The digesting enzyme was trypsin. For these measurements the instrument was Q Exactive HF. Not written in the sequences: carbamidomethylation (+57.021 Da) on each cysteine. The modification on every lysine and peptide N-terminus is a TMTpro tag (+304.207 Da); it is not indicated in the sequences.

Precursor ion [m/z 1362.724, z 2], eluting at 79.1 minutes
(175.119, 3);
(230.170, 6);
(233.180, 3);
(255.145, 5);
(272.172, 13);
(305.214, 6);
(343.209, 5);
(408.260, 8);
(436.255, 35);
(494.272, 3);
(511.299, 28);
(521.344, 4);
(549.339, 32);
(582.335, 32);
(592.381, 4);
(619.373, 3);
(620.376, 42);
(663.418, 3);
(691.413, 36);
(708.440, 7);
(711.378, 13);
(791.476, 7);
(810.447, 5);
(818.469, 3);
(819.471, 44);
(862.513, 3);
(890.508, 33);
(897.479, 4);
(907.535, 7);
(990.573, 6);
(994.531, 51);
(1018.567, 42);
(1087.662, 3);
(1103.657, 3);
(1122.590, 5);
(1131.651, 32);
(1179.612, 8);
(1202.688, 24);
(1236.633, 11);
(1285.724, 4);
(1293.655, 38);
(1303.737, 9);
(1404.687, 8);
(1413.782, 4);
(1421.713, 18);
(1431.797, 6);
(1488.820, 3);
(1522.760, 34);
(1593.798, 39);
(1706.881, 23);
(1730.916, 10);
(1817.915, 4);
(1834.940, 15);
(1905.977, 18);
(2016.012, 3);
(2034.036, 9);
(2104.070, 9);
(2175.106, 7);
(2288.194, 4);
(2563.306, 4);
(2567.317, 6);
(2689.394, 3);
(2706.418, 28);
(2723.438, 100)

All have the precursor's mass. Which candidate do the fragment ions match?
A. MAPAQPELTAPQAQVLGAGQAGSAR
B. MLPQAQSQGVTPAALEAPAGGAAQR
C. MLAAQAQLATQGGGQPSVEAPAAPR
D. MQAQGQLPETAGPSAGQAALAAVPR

C - MLAAQAQLATQGGGQPSVEAPAAPR. b and y ions matched to peaks: 2 for A, 3 for B, 33 for C and 3 for D.

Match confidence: 0.99
Ions assigned:
994.531  y10
819.471  b5
1018.567  b7
620.376  b3
1593.798  y17
1293.655  y14
691.413  b4
436.255  b1
1522.760  y16
890.508  b6
582.335  y6
1131.651  b8
549.339  b2
511.299  y5
1202.688  b9
1706.881  y18
1905.977  y20
1421.713  y15
1834.940  y19
711.378  y7
272.172  y2
1236.633  y13
1730.916  b15
2034.036  y21
1303.737  b10
1179.612  y12
408.260  a1
1404.687  y15-17
791.476  a5
305.214  intact tag
1431.797  b11
990.573  a7
810.447  y8
343.209  y3
255.145  y2-17
1122.590  y11
521.344  a2
1413.782  b11-18
1817.915  y19-17
592.381  a3
1285.724  b10-18
897.479  y9
1103.657  a8
175.119  y1
2016.012  y21-18
663.418  a4
494.272  y5-17
1488.820  b12
862.513  a6